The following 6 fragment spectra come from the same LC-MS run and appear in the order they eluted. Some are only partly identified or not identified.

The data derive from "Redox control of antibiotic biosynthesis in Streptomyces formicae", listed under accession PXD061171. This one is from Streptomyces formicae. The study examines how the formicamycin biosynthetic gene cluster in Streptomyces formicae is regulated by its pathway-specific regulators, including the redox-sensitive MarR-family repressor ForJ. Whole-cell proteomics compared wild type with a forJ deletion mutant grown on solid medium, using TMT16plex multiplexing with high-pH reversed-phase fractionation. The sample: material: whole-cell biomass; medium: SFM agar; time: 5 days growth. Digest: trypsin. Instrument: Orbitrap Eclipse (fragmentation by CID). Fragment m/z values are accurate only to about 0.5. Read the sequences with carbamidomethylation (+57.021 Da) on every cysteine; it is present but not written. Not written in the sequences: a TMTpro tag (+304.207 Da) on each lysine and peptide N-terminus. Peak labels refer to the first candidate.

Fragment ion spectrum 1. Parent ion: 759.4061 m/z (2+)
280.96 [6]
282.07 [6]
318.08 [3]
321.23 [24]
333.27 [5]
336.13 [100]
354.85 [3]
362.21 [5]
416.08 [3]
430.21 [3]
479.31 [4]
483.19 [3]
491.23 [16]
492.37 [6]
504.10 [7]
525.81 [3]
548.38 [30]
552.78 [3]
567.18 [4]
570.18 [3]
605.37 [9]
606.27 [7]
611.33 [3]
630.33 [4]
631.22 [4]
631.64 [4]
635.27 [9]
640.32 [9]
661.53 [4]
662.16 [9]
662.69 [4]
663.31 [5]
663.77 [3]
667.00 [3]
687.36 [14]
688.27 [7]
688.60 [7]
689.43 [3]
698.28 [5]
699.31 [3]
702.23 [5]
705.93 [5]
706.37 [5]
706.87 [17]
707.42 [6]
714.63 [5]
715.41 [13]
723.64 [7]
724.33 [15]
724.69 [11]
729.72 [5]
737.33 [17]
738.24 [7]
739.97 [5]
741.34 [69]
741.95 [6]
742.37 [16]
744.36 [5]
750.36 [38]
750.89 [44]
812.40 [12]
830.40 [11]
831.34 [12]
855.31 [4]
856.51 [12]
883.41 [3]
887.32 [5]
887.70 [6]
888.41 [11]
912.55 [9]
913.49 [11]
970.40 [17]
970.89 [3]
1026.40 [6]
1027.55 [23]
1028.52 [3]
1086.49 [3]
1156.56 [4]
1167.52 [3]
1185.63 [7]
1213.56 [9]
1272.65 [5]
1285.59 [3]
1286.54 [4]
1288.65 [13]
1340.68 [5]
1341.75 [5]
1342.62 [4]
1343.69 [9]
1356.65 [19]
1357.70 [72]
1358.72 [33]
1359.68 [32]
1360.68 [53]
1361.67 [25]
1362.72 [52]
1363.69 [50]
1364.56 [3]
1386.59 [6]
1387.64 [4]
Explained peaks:
ion	m/z
y8-NH3	741.34
parent-H2O²⁺	750.36
y11	1027.55
b2	491.23
y7	687.36
b6	831.34
b7	888.41
a4	635.27
b12	1343.69
y10	912.55
b10	1185.63
y7 isotope	688.27
b2 isotope	492.37
b1	362.21
b11	1272.65
y3	333.27
y6	630.33
y9	855.31
y12	1156.56
b10-H2O	1167.52
y11 isotope	1028.52
b9	1086.49
Best candidate: GEN[Deamidated]GPAGPTVSAR
Certainty: 90%
Elemental formula: C57[13C]7H105N17[15N]2O23; Precursor mass error: +11.2 ppm; Protein: DUF3367 domain-containing protein (KY5_2492, A0A291Q6U7); Organism: Streptomyces formicae; Precursor neutral mass: 1516.798 Da; Order not fixed by the main ion series: P5-A6, P8-T9

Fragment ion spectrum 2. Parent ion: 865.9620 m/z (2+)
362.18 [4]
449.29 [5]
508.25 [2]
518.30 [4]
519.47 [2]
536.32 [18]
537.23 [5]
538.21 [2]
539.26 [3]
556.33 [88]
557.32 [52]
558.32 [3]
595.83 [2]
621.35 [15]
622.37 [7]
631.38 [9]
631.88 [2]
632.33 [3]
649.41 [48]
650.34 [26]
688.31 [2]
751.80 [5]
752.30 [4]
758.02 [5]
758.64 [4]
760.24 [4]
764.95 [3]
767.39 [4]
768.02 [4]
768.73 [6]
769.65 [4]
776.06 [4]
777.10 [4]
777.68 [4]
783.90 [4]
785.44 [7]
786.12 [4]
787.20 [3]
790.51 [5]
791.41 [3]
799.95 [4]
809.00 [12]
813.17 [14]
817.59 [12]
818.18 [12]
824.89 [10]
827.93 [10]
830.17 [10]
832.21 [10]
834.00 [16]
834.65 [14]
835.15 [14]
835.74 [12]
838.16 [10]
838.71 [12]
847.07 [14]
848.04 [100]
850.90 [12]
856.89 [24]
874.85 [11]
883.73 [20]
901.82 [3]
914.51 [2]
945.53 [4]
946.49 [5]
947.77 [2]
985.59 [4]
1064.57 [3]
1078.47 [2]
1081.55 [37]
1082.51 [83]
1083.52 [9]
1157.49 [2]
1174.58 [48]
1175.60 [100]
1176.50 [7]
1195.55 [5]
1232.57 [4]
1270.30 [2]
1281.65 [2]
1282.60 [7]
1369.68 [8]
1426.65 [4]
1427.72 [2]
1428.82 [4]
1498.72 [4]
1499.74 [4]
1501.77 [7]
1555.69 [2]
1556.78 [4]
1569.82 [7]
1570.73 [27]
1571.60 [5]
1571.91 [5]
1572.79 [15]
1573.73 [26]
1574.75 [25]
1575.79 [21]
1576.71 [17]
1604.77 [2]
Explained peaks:
ion	m/z
b10	1175.60
y6	556.33
y12	1082.51
b4	649.41
b4 isotope	650.34
parent-H2O²⁺	856.89
b3	536.32
a4	621.35
b6	817.59
y12 isotope	1083.52
b4-H2O	631.38
y15	1369.68
y9	785.44
y14	1282.60
b10 isotope	1176.50
b3 isotope	537.23
b2	449.29
y13	1195.55
b7	946.49
b13	1428.82
b1	362.18
b11	1232.57
y9-H2O	767.39
b14	1499.74
b3-H2O	518.30
b15	1556.78
y6-NH3	539.26
y12-H2O	1064.57
a3	508.25
b10-H2O	1157.49
y10	914.51
Best candidate: GSSIPAQ[Deamidated]GGDGPVAGR
Certainty: 60%
Next best: GSSIPAQGGDGPVAGR as its M+1 isotope (30%)
Protein: Putative lipase/esterase (KY5_4260, A0A291QCH5); Organism: Streptomyces formicae; Precursor neutral mass: 1729.909 Da

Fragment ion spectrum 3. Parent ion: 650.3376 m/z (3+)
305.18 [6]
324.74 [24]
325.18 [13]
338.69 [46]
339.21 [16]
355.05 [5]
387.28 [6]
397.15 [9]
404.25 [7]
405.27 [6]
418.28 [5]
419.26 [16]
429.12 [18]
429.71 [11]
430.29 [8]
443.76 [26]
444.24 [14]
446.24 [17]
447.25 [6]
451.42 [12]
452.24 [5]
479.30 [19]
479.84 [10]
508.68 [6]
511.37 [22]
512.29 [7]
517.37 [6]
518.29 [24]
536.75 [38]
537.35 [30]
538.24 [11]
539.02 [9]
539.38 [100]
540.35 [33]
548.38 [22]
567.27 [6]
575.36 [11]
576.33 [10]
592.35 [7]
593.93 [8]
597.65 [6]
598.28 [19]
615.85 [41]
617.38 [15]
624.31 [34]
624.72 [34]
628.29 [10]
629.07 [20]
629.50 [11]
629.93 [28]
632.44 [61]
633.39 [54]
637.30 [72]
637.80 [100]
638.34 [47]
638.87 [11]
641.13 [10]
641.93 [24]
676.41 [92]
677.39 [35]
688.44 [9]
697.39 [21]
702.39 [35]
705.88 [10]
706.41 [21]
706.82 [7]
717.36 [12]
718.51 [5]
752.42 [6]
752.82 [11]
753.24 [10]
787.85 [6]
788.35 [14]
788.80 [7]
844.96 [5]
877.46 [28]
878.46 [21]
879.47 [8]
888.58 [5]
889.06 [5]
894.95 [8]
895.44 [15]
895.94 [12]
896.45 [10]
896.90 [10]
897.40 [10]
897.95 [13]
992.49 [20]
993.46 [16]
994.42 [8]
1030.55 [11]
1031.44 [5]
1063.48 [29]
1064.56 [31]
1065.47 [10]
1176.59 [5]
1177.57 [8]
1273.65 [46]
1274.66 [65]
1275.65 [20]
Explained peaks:
ion	m/z
b2	539.38
y12²⁺	637.80
b3	676.41
b3²⁺	338.69
y12	1273.65
b7²⁺	536.75
b3 isotope	677.39
b2 isotope	540.35
y10	1063.48
y8	877.46
b5²⁺	443.76
a2	511.37
y9	992.49
b6²⁺	479.30
y4	446.24
y7	717.36
y5	575.36
y13²⁺	705.88
y12-H2O²⁺ or y6-H2O	628.29
y4 isotope	447.25
b11²⁺	752.42
b12²⁺	787.85
b4²⁺	387.28
y11	1176.59
y7 isotope	718.51
Best candidate: PHHPLADCAAEAISR
Certainty: 99%
Elemental formula: C77[13C]7H134N24[15N]2O25S; Precursor mass error: +0.0 ppm; Protein: Uncharacterized protein (KY5_0694c, A0A291Q287); Organism: Streptomyces formicae; Precursor neutral mass: 1947.991 Da; Order not fixed by the main ion series: P1-H2, I13-R15

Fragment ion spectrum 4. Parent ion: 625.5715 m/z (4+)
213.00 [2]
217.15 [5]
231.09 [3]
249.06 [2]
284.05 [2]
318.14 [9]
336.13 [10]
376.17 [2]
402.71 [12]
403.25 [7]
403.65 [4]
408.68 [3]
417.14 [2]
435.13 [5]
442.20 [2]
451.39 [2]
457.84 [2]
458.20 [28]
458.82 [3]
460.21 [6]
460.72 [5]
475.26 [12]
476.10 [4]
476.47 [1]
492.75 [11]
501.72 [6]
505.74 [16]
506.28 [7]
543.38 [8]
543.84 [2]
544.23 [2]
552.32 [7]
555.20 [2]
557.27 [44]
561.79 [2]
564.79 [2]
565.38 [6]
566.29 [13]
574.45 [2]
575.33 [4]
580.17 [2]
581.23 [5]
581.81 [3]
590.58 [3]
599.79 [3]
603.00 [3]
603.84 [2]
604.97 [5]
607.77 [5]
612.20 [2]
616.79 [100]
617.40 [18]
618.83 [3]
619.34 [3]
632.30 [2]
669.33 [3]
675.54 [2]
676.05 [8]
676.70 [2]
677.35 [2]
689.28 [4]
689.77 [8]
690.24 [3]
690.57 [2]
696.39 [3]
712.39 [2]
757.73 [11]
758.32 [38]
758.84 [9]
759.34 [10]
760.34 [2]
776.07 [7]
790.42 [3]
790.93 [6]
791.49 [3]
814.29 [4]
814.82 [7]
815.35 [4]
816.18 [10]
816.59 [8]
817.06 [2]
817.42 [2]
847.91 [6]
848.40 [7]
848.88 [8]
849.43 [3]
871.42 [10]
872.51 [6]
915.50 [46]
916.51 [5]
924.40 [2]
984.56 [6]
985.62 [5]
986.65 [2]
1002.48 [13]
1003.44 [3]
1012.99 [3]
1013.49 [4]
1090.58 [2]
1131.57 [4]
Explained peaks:
ion	m/z
y12³⁺	505.74
y6²⁺	402.71
b2	475.26
b7²⁺	492.75
y12²⁺	757.73
b6	871.42
y13³⁺	543.38
b13²⁺	847.91
b7	984.56
b6 isotope	872.51
b7 isotope	985.62
y11²⁺	689.28
y13²⁺	814.29
b2 isotope	476.10
b1	376.17
Best candidate: AVPGELLHDDLDDAECLRR as its M+1 isotope
Certainty: 99%
Elemental formula: C99[13C]7H173N29[15N]2O36S; Protein: Cytoplasmic protein (KY5_3171, A0A291Q921); Organism: Streptomyces formicae; Precursor neutral mass: 2498.257 Da (M+1 peak); Order not fixed by the main ion series: P3-L6, D9-D13, A14-R19

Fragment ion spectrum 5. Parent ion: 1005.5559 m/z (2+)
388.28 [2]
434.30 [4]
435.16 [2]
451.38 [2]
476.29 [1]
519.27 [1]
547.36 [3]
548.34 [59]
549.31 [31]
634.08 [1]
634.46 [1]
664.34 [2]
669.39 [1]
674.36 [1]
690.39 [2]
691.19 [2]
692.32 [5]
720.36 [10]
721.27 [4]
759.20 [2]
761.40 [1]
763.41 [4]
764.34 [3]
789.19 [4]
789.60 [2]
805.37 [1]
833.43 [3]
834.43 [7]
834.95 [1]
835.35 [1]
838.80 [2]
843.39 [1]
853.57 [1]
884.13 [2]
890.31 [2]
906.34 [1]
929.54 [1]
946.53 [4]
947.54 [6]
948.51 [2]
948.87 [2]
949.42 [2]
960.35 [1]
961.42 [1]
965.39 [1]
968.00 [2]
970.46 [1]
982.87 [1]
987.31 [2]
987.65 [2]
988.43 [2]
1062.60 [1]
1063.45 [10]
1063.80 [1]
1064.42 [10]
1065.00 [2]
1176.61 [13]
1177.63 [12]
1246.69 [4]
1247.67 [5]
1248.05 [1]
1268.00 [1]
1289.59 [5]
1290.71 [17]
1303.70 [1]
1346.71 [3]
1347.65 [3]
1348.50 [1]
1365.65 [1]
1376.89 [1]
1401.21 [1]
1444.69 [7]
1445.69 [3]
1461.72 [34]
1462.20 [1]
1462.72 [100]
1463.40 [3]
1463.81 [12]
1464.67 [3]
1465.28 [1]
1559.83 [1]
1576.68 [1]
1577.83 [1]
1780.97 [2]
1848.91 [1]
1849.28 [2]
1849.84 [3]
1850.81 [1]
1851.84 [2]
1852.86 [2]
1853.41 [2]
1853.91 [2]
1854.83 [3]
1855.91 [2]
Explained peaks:
ion	m/z
b11	1462.72
y2	548.34
b9	1290.71
y8	1176.61
b8	1177.63
b7	1064.42
y4	720.36
b11-H2O	1444.69
b5	834.43
y9	1247.67
y6	946.53
y12²⁺	789.19
y4 isotope	721.27
b4	763.41
y5	833.43
b10	1347.65
b2	547.36
b6	949.42
y1	451.38
b10 isotope	1348.50
Best candidate: EISEAN[Deamidated]DILGDPK
Certainty: 85%
Elemental formula: C75[13C]14H146N16[15N]4O31; Precursor mass error: +7.9 ppm; Protein: Chaperone protein DnaJ (dnaJ, A0A291QCA4); Organism: Streptomyces formicae; Precursor neutral mass: 2009.097 Da; Order not fixed by the main ion series: S3-E4

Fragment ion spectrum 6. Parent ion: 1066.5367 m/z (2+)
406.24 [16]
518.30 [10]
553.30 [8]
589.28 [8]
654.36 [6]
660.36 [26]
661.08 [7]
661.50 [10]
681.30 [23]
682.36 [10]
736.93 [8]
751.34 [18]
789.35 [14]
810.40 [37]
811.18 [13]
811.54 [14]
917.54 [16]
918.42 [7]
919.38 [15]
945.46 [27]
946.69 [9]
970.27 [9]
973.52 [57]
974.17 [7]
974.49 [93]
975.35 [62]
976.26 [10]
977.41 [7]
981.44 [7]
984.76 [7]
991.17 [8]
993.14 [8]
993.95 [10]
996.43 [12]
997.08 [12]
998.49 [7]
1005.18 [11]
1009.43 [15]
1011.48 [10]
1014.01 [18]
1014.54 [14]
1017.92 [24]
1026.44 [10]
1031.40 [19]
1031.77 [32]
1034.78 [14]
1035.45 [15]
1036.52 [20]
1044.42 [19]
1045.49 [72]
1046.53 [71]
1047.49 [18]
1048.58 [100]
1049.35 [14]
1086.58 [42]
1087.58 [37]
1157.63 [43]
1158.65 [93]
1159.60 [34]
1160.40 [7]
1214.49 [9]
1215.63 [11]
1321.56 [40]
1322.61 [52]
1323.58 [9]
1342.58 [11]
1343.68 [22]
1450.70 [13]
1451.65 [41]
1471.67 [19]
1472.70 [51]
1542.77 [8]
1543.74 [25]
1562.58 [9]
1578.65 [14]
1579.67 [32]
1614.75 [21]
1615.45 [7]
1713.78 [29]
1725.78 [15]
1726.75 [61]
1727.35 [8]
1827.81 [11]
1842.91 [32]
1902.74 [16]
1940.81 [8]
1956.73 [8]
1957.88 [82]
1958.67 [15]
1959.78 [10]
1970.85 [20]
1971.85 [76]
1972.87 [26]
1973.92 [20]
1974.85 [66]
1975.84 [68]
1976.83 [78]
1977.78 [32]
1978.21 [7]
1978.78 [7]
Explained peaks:
ion	m/z
b15	1957.88
y15	1726.75
b5	973.52
y12	1322.61
b10	1472.70
b7	1157.63
b6	1086.58
y13	1451.65
b4	810.40
y11	1159.60
y14	1579.67
b14	1842.91
b13	1713.78
a5	945.46
y6	660.36
b11	1543.74
b3	681.30
b9	1343.68
b12	1614.75
b1	406.24
y7	789.35
y4	518.30
b3 isotope	682.36
y12 isotope	1323.58
b8	1214.49
y5	589.28
b2	553.30
b15-NH3	1940.81
y11 isotope	1160.40
Best candidate: TFQEYLAGQ[Deamidated]EAAVEDR
Certainty: 65%
Next best: TFQEYLAGQEAAVEDR as its M+1 isotope (20%)
Protein: NACHT domain-containing protein (KY5_5714c, A0A291QGJ9); Organism: Streptomyces formicae; Precursor neutral mass: 2131.059 Da